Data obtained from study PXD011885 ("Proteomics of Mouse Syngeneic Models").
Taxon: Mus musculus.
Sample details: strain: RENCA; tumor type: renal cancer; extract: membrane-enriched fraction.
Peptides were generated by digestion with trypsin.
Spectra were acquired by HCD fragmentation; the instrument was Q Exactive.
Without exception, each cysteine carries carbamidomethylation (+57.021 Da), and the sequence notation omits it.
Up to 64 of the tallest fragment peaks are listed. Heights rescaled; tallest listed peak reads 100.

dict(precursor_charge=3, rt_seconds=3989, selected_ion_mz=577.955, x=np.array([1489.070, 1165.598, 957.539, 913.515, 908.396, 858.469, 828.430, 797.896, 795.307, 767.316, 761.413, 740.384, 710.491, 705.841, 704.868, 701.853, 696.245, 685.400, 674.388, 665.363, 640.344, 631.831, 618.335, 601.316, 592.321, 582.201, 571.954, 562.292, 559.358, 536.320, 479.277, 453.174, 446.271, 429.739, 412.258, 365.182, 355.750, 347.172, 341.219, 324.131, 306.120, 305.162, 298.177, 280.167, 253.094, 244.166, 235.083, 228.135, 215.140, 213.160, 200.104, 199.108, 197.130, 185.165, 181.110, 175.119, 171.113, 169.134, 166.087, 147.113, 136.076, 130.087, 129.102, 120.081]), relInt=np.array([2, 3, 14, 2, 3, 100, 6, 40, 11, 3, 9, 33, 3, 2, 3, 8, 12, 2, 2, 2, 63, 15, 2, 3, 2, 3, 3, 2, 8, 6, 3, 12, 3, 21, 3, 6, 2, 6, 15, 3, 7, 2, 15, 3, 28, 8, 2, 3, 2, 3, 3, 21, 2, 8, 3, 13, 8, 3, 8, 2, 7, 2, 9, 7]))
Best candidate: HDAEPPTRYETLFR
How sure: almost certain
Modified residues: none | Calculated mass: 1730.8376 Da | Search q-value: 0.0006 | Species: Mus musculus | Measured neutral mass: 1730.843 Da | Cleavage: one end was not made by the enzyme | Residues the ladder does not order: P5-R8, T11-L12
Annotated peaks:
imm(F)	120.081
imm(Y)	136.076
PT-CO internal	171.113
y1	175.119
TL-H2O internal	197.130
PT internal	199.108
TL internal	215.140
b2-H2O	235.083
b2	253.094
y2-NH3	305.162
b3-H2O	306.120
b3	324.131
b4	453.174
y4	536.320
precursor-H2O 3+	571.954
y10-NH3 2+	631.831
y10 2+	640.344
y5	665.363
y11 2+	704.868
b12 2+	705.841
y12 2+	740.384
y13 2+	797.896
y6	828.430
y9-NH3	1165.598